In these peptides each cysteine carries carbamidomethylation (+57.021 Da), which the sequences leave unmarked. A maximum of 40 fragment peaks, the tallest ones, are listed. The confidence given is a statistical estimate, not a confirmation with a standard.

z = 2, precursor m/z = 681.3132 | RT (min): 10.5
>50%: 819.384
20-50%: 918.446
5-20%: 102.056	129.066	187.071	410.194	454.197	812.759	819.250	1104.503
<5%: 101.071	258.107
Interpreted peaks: 819.384 = y7; 410.194 = y7^2; 918.446 = y8 +V; 1104.503 = y10 +GE; 129.066 = b2 +GA; 258.107 = b3 +E; 101.071 = a2; 187.071 = internal EG; 102.056 = immonium E
Hits:
1) GAEGEVPTETESR, 0.90
Calculated mass: 1360.6107 Da | Mass error: +0.9 ppm | Explained intensity: 91% | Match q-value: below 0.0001 | Protein match: Uncharacterized protein (MXAN_0103, Q1DG37) | Order taken from the database: G1-A2, G4-E5, P7-R13

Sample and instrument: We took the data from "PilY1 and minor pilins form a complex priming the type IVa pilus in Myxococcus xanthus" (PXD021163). Organism: Myxococcus xanthus DK 1622. The sample: strain: DK1622 derivative. Digest: trypsin. Data acquired on Q Exactive.